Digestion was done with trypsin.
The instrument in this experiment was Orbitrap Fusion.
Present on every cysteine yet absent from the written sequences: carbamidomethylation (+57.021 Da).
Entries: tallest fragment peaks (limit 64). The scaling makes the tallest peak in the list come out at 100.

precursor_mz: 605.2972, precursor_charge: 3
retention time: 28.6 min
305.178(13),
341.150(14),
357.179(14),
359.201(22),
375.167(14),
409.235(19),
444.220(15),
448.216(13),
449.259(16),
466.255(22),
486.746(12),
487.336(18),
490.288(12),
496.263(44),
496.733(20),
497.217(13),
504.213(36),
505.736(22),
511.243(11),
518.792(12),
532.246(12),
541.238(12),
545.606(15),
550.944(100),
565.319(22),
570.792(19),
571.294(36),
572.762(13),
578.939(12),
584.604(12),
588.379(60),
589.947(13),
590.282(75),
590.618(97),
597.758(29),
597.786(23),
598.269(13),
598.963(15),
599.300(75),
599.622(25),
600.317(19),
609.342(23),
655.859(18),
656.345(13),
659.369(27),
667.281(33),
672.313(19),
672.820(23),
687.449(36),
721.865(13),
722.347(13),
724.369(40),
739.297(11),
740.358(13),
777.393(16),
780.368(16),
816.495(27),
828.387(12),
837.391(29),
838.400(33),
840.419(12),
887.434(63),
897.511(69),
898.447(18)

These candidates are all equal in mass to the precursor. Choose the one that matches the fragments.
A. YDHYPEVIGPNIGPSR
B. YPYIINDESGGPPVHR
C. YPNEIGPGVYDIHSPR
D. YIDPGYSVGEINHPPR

Answer: C

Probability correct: 0.99
Peak identities:
- y5++, 305.178
- internal-NEI, 357.179
- y3, 359.201
- b3, 375.167
- y7++, 444.220
- y4, 496.263
- b4, 504.213
- y15+++, 550.944
- y10++, 570.792
- y11++, 599.300
- precursor-NH3+++, 599.622
- y5, 609.342
- y12++, 655.859
- y6, 724.369
- y14++, 777.393
- b8, 828.387
- y7, 887.434